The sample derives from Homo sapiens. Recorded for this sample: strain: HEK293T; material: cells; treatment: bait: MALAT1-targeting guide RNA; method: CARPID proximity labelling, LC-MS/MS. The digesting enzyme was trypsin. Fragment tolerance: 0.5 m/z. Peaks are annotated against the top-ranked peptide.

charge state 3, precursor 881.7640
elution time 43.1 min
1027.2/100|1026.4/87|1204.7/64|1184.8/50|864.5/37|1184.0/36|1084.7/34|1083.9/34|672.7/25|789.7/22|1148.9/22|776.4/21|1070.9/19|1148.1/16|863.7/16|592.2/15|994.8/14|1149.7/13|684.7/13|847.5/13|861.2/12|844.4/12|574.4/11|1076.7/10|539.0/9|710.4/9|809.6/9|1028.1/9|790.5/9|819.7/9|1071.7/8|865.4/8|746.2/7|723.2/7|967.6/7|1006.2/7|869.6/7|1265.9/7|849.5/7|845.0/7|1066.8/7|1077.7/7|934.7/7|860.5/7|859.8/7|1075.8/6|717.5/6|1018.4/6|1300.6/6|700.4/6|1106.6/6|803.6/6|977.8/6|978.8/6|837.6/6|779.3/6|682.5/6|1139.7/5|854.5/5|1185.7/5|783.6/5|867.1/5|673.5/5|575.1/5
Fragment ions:
710.4,y6
809.6,y7
1076.7,y10
539.0,y10++
672.7,y13++
746.2,y14++
819.7,y15++
934.7,y17++
1026.4,y19++
1148.9,y21++
1184.0,y22++
1265.9,y23++
844.4,y23+++
592.2,b5
776.4,b7
1300.6,b11
861.2,b16++
967.6,b18++
574.4,b5-H2O or y11++
1083.9,y20++ or b20-H2O++
1077.7,y10 iso1
Best candidate: IYAEDPSN[+0.9840]N[+0.9840]FM[+15.9949]PVAGPLVHLSTPR (good, 95%)
PTMs: deamidation on N8, deamidation on N9 and oxidation on M11; Explained intensity: 38%; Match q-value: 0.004; Protein match: Methylcrotonoyl-CoA carboxylase subunit alpha, mitochondrial (MCCC1, Q96RQ3); Protein's organism: Homo sapiens